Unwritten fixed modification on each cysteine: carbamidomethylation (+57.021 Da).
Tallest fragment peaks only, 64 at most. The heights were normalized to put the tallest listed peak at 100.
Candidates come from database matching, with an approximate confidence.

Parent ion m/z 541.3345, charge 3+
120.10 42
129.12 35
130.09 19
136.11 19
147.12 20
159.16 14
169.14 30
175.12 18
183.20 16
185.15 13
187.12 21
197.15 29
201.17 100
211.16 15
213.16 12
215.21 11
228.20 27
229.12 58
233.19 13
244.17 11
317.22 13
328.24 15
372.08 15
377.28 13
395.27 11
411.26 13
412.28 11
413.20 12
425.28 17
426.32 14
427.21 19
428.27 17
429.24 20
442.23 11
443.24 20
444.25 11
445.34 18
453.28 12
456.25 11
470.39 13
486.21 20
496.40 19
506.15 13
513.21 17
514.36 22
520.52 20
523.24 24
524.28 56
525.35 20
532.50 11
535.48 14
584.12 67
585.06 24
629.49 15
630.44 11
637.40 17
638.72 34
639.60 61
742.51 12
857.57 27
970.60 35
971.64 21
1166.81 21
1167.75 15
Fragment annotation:
  147.12 y1 +K
  317.22 y3 +GI
  159.16 y3 2+
  445.34 y4 +K
  629.49 y6 +AL
  742.51 y7 +L
  372.08 y7 2+
  857.57 y8 +D
  429.24 y8 2+
  970.60 y9 +I
  1166.81 y11 +PV
  584.12 y11 2+
  229.12 b2 +DL
  328.24 b3 +V
  456.25 b4 +Q
  129.12 y1-H2O
  211.16 b2-H2O
  201.17 a2
  971.64 y9 M+1
  1167.75 y11 M+1
Plausible peptides: {"DLVQPVIDLALKGIK": "very high, 99%"}
Modified residues: none; Intensity explained: 39%; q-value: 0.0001; From protein: Gamma-glutamyltranspeptidase 1-like (A0A913YRC8); Location: 176-190; Measured neutral mass: 1620.982 Da; Stretches of unproven order: D1-L2, P5-V6, A10-L11, G13-I14

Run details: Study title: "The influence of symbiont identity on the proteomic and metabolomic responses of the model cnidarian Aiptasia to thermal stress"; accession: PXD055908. Sampled organism(s): Exaiptasia diaphana. The study asks how the identity of the dinoflagellate symbiont (native Breviolum minutum versus non-native Symbiodinium microadriaticum or Durusdinium trenchii) shapes the host proteome and metabolome response of the anemone Aiptasia to heat stress. Inoculated anemones were kept at control temperature or ramped to 32 °C, with 5 replicate jars per symbiont and temperature, and the host fraction was analysed. The protease here was trypsin. Instrument: Orbitrap Fusion Lumos (fragmentation by HCD). Fragments were measured at unit resolution, so match them within 0.5 m/z.